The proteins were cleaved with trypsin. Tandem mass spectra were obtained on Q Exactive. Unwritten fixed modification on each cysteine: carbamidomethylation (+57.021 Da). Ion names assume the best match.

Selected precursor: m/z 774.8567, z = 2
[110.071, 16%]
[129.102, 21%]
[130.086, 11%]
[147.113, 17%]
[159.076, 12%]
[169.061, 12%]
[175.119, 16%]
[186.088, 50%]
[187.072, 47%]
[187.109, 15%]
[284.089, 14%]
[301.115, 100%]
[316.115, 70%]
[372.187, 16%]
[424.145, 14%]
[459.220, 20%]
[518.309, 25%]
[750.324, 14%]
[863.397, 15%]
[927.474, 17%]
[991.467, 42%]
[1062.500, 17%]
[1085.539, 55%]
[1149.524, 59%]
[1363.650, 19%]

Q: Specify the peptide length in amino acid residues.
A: Number of residues: 15.

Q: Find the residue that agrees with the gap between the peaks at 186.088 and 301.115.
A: With a residue mass of 115.027, aspartate (D) matches the gap of 115.027.

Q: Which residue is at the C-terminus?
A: Arginine, i.e. R.

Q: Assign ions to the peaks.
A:
301.115	b3
1149.524	y11
1085.539	y11-CH4SO
186.088	b2
187.072	int(DA)
991.467	y9
1363.650	y13
1062.500	y10
175.119	y1
187.109	int(VS)
863.397	y7
750.324	y6
284.089	b3-NH3
159.076	int(SA)
169.061	b2-NH3

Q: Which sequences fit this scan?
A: GQDVSAGALNDAM[Oxidation]QR
Probability: 0.99
Competing matches: nothing close

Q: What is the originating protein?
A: Outer membrane protein assembly factor BamA (bamA, A1B971), residues 60 to 74.

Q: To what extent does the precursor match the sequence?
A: The calculated value is m/z 774.8572, and the resulting error is -0.6 ppm.

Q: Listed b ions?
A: b2 and b3.